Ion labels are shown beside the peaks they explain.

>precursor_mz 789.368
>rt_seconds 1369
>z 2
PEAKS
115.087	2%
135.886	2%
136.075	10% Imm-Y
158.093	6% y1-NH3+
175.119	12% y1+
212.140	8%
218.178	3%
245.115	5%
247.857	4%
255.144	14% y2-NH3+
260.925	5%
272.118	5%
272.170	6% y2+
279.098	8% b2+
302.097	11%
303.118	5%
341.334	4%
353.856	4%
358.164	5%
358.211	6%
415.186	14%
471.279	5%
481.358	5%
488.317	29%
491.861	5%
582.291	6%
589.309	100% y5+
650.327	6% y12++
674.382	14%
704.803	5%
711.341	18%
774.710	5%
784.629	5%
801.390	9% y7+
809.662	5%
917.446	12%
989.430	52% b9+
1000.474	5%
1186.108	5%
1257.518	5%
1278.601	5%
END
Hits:
* YDEAAARPDPGYPR (confidence 90%)
Observed mass: 1576.721 Da; Order taken from the database: Y1-D2, E3-R7, P8-D9, P10-Y12

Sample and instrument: Sample details: run type: standard. Fragmentation type: HCD. Source: synthetic peptides.